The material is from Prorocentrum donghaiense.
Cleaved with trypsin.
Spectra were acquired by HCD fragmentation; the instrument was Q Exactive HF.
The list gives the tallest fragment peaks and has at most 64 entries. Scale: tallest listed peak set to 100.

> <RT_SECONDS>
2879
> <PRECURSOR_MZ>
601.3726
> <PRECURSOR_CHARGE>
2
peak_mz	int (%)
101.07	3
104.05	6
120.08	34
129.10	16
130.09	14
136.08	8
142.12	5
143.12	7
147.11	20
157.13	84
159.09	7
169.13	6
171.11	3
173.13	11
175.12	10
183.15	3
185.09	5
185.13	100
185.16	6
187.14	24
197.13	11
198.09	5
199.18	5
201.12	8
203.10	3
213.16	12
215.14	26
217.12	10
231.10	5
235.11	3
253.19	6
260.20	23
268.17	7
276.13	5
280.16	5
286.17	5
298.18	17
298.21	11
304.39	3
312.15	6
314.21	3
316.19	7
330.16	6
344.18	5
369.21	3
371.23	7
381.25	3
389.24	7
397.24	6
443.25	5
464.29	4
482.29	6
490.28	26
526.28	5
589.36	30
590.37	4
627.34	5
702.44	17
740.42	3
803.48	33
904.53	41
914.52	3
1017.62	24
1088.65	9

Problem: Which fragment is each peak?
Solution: 129.10 [y1-H2O] | 130.09 [y1-NH3] | 147.11 [y1] | 157.13 [a2] | 173.13 [int VT-CO] | 185.09 [int TT-H2O] | 185.13 [b2] | 185.16 [int IV-CO] | 187.14 [int LT-CO] | 197.13 [int LT-H2O] | 201.12 [int VT] | 203.10 [int TT] | 213.16 [int IV] | 215.14 [int LT] | 231.10 [int TE] | 260.20 [y2] | 286.17 [y5-H2O(2+)] | 298.18 [int LTT-H2O] | 298.21 [b3] | 312.15 [int VTE-H2O] | 314.21 [int TIV] | 316.19 [int LTT] | 330.16 [int VTE] | 371.23 [y3-H2O] | 381.25 [b4-H2O] | 389.24 [y3] | 443.25 [int IVTE] | 482.29 [b5-H2O] | 490.28 [y4] | 589.36 [y5] | 702.44 [y6] | 803.48 [y7] | 904.53 [y8] | 1017.62 [y9] | 1088.65 [y10]

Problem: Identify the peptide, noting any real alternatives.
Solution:
1. LALTTIVTELK 0.99

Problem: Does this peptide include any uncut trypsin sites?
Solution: None were missed.

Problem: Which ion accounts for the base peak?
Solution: The ion b2 gives the peak at m/z 185.13; it corresponds to the first 2 residues (LA), charge 1+.

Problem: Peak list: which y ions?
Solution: y1, y2, y3, y4, y5, y6, y7, y8, y9 and y10.

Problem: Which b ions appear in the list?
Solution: b2 and b3.